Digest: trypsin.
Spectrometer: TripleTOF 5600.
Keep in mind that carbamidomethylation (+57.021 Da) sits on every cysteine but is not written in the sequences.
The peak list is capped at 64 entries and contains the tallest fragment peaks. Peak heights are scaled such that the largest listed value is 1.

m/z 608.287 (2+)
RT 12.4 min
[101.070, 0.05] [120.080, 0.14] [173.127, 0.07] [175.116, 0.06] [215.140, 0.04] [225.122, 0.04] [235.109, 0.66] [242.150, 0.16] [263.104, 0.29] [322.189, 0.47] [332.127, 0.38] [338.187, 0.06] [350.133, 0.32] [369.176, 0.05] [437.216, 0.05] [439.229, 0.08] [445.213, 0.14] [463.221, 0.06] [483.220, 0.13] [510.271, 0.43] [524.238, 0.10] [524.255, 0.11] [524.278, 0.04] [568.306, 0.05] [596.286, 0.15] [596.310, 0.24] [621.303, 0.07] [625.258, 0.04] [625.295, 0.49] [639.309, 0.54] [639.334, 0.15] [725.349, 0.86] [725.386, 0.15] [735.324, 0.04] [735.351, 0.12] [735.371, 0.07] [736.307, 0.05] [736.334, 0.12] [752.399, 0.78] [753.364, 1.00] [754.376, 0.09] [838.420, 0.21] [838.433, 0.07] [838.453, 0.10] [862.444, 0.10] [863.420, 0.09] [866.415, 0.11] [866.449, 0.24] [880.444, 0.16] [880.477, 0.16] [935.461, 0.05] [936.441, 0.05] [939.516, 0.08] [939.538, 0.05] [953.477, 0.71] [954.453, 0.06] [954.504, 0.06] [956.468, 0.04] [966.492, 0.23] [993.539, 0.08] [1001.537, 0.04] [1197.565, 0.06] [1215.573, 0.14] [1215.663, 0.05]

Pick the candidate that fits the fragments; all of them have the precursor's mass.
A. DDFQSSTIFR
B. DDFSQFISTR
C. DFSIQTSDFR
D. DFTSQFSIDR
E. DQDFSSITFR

Selected: C, DFSIQTSDFR. Matched b and y ions: 3 for A, 2 for B, 11 for C, 3 for D and 2 for E.

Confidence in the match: confident, 99%
Peak identities:
175.116: y1
322.189: y2
437.216: y3
524.238: y4
625.295: y5
753.364: y6
866.449: y7
953.477: y8
263.104: b2
350.133: b3
463.221: b4
735.351: y6-H2O
736.334: y6-NH3
935.461: y8-H2O
936.441: y8-NH3
332.127: b3-H2O
445.213: b4-H2O
235.109: a2
1215.573: precursor
242.150: internal IQ
101.070: immonium Q
120.080: immonium F